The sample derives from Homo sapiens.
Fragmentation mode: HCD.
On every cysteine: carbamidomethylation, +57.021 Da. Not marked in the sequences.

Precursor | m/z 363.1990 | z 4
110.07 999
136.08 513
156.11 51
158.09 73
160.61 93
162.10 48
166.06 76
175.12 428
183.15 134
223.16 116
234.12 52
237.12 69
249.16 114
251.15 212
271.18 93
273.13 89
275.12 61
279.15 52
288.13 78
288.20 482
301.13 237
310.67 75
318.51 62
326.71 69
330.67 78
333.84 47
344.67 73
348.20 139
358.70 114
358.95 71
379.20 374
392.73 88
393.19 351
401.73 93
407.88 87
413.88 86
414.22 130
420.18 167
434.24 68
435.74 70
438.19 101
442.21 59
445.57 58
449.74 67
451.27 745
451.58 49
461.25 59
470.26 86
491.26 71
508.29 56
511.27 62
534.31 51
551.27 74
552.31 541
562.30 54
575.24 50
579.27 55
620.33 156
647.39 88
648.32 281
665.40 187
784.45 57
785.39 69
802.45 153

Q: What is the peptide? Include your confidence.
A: PLHYHHLTYIR (99%)

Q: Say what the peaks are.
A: 110.07 = Imm-H | 451.27 = y3 | 552.31 = y4 | 136.08 = Imm-Y | 288.20 = y2 | 175.12 = y1 | 393.19 = b6(2+) | 648.32 = b5 | 301.13 = internal-HY | 251.15 = internal-LH | 665.40 = y5 | 620.33 = y9(2+) | 802.45 = y6 | 348.20 = b3 | 183.15 = a2 | 414.22 = internal-LHY | 223.16 = internal-LH-CO | 358.70 = precursor-H2O(4+) | 438.19 = internal-HYH | 271.18 = y2-NH3 | 401.73 = y6(2+) | 273.13 = internal-HY-CO | 392.73 = y6-H2O(2+) | 647.39 = y5-H2O | 413.88 = y9(3+) | 470.26 = y7(2+) | 310.67 = y9(4+) | 551.27 = internal-LHYH | 158.09 = y1-NH3 | 491.26 = b8-H2O(2+) | 358.95 = precursor-H2O(4+)+i | 785.39 = b6 | 434.24 = y3-NH3 | 449.74 = b7(2+) | 511.27 = b4 | 275.12 = internal-HH | 461.25 = y7-H2O(2+) | 784.45 = y6-H2O | 534.31 = y4-H2O | 451.58 = y10(3+) | 333.84 = b8(3+)